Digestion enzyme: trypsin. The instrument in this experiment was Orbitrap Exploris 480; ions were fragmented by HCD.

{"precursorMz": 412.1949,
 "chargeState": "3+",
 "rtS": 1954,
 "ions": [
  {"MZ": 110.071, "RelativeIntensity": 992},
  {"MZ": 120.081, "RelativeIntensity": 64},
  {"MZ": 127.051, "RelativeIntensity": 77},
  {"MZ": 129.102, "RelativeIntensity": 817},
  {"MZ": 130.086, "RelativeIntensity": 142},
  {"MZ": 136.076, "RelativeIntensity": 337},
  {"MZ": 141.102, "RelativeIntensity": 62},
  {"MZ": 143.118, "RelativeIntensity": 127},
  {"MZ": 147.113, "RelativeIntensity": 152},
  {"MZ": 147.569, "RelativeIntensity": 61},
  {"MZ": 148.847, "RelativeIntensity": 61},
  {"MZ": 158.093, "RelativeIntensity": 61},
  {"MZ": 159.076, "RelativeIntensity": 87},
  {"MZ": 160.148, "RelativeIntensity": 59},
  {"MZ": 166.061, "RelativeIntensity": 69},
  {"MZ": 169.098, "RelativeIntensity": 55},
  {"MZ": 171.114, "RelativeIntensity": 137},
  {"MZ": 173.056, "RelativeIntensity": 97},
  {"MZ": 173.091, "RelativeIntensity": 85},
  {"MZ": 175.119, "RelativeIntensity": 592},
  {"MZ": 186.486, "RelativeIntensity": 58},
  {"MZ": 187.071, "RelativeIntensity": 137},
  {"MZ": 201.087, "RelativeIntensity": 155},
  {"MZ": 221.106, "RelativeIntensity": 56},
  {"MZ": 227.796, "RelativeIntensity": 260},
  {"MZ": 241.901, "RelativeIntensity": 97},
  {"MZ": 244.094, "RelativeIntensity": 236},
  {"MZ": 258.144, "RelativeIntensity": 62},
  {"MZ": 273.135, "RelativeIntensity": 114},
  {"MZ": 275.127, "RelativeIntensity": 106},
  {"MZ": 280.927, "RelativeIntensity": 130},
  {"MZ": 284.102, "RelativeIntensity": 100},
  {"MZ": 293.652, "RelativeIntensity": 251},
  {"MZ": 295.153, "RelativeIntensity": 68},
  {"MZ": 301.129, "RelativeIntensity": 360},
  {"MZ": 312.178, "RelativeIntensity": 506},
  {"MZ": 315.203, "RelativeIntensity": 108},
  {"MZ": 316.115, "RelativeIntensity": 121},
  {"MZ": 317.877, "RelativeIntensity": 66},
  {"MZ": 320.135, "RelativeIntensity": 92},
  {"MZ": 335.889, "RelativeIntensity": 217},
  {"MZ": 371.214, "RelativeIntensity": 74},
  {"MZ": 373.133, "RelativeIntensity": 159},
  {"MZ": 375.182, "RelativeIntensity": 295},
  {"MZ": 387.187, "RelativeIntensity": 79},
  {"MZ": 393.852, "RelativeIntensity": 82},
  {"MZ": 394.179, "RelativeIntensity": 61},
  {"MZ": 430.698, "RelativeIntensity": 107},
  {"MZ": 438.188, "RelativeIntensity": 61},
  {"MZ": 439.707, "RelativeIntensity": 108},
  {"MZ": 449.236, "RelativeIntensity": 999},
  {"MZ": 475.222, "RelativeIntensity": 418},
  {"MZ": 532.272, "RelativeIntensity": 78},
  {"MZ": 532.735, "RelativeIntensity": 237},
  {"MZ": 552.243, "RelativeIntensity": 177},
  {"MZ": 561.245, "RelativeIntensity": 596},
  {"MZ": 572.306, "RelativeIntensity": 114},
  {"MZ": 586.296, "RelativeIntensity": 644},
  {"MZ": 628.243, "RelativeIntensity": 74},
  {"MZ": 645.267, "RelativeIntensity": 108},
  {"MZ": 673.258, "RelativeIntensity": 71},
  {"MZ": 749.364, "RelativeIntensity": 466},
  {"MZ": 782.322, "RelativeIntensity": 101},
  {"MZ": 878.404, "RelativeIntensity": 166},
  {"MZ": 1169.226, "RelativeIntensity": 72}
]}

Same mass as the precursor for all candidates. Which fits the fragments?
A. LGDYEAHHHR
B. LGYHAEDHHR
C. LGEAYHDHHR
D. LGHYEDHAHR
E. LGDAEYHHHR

The peptide is LGDAEYHHHR (E). Counting the matched b and y ions gives 9 for A, 6 for B, 6 for C, 5 for D and 13 for E.

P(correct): 0.99
Assigned peaks:
449.236	y3
110.071	H immonium
586.296	y4
561.245	y9^2+
175.119	y1
312.178	y2
749.364	y5
475.222	y7^2+
301.129	YH internal
136.076	Y immonium
375.182	y5^2+
293.652	y4^2+
532.735	y8^2+
244.094	GDA internal
552.243	y9-H2O^2+
878.404	y6
373.133	GDAE internal
201.087	AE internal
187.071	DA internal
171.114	b2
143.118	a2
316.115	DAE internal
273.135	YH-CO internal
439.707	y6^2+
430.698	y6-H2O^2+
275.127	HH internal
173.056	GD internal
159.076	DA-CO internal
173.091	AE-CO internal
295.153	y2-NH3
258.144	a3
438.188	YHH internal
158.093	y1-NH3